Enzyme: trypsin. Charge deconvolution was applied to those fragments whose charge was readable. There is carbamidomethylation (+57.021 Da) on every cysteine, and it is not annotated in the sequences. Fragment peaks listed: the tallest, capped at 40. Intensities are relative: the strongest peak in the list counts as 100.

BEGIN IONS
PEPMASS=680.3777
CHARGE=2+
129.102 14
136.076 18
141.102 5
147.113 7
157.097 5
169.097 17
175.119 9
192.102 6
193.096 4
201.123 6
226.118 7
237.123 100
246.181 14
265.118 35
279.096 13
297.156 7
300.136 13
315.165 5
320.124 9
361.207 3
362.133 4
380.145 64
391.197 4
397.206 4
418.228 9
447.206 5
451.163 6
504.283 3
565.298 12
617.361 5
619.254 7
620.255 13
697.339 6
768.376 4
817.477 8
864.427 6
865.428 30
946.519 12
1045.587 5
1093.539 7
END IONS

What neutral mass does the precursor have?
The value is 1358.741 Da, the product of (m/z − 1.00728) and 2.

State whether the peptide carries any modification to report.
No modifications to list.

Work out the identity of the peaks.
y1 +R at 175.119, y5 at 617.361, y7 +SI at 817.477, y8 +E at 946.519, y9 +V at 1045.587, b2 +GV at 157.097, b4 +SA at 315.165, b3-H2O at 226.118, b4-H2O at 297.156, a2 at 129.102

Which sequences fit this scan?
GVSAVESILTLDR, 0.99

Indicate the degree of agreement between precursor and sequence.
Referenced to the computed m/z of 680.3775, the error is +0.2 ppm.

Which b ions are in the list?
b2 and b4.

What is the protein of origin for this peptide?
Kinesin-like protein KIF13A isoform X1 (LOC118282029, A0A9R0DWN1, Spodoptera frugiperda), residues 1360 to 1372 (shared; other genes: 2).